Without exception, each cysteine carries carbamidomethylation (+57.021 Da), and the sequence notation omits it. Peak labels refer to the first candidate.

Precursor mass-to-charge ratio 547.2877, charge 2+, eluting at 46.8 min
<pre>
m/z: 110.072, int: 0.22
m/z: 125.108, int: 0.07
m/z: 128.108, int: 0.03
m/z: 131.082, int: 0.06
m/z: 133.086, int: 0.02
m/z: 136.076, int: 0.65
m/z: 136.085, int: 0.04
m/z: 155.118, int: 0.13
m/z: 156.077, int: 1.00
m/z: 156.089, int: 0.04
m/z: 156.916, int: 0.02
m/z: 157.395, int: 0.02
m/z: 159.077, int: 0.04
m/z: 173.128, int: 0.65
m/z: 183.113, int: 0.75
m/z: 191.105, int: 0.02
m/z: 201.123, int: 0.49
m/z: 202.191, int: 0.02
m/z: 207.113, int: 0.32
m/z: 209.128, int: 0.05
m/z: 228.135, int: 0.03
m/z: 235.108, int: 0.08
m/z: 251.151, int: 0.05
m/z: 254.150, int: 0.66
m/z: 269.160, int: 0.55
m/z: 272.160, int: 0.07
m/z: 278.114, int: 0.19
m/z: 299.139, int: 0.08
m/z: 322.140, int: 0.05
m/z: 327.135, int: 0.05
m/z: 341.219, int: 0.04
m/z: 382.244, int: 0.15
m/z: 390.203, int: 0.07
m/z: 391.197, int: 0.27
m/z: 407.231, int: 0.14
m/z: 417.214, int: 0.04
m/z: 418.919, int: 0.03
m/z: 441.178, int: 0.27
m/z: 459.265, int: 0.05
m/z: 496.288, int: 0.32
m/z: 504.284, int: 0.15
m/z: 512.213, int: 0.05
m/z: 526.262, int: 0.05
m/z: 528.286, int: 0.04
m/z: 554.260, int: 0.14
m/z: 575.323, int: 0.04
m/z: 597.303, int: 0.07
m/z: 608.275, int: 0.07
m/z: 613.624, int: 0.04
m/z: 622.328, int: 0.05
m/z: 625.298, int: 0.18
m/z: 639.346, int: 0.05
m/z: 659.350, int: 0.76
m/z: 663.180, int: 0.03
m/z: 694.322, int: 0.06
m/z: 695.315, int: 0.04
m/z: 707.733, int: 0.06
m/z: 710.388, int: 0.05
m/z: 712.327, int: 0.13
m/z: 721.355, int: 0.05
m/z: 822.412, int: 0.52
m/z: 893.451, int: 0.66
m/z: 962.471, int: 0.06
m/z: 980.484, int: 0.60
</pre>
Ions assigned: 156.077 y1, 269.160 y2, 382.244 y3, 496.288 y4, 659.350 y5, 822.412 y6, 893.451 y7, 980.484 y8, 201.123 b2, 272.160 b3, 712.327 b6, 251.151 y2-H2O, 962.471 y8-H2O, 183.113 b2-H2O, 254.150 b3-H2O, 417.214 b4-H2O, 694.322 b6-H2O, 173.128 a2, 131.082 internal-SA-CO, 159.077 internal-SA, 207.113 internal-AY-CO, 228.135 internal-NL, 235.108 internal-AY, 278.114 internal-YN, 299.139 internal-YY-CO, 322.140 internal-SAY, 327.135 internal-YY, 341.219 internal-NLL, 391.197 internal-YNL, 441.178 internal-YYN, 504.284 internal-YNLL, 512.213 internal-AYYN, 554.260 internal-YYNL, 110.072 immonium H, 136.076 immonium Y
Candidate sequences:
- LSAYYNLLH [0.99]
Modified residues: none; Formula: C52H76N12O14; Monoisotopic mass: 1092.5604 Da; Precursor mass error: +0.4 ppm; Protein: Prolactin (PRL, P01236); Residues: 193-201; Taxon: Homo sapiens; Neutral mass: 1092.561 Da

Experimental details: Sampled organism(s): Homo sapiens. The fragments were produced by HCD.